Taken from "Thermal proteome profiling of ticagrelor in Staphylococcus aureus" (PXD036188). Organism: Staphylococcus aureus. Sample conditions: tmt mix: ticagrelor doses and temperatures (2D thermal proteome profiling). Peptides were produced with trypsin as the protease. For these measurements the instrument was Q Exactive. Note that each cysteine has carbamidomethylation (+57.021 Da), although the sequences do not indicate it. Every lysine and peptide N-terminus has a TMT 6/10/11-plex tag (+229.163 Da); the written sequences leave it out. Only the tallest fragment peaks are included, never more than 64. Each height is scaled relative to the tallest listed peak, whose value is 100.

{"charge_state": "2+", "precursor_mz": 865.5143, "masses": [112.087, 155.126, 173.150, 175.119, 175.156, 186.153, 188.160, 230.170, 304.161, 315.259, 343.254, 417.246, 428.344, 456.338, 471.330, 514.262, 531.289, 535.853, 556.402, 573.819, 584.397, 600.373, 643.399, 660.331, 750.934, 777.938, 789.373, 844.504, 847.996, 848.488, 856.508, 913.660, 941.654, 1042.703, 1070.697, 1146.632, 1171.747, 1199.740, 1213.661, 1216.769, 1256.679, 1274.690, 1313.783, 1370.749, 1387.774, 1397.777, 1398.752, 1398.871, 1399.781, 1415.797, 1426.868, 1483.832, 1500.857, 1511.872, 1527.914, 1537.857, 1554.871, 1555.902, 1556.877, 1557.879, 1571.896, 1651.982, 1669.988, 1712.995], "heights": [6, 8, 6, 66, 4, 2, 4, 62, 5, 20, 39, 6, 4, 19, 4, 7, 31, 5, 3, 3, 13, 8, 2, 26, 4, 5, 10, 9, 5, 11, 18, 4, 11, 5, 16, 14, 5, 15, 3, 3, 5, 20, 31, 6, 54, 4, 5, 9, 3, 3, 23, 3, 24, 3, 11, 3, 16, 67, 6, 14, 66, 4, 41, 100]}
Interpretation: LLQKEENLER (99%)
Molecular formula: C70[13C]8H134N18[15N]2O23
Monoisotopic mass: 1729.0140 Da
Explained intensity: 64%
Bonds covered: 9 of 9
Species: Staphylococcus aureus
Neutral mass: 1729.014 Da
Residues the ladder does not order: none
Fragment annotation: 112.09 = imm R-NH3, 175.12 = y1, 230.17 = tag ion, 304.16 = y2, 315.26 = a1, 343.25 = b1, 417.25 = y3, 428.34 = a2, 456.34 = b2, 514.26 = y4-NH3, 531.29 = y4, 535.85 = b5++, 556.40 = a3, 573.82 = y7++, 584.40 = b3, 600.37 = b6++, 660.33 = y5, 789.37 = y6, 856.51 = prec-H2O++, 913.66 = a4, 941.65 = b4, 1042.70 = a5, 1070.70 = b5, 1146.63 = y7, 1171.75 = a6, 1199.74 = b6, 1256.68 = y8-H2O, 1274.69 = y8, 1313.78 = b7, 1370.75 = y9-NH3, 1387.77 = y9, 1398.87 = a8, 1426.87 = b8, 1527.91 = a9, 1555.90 = b9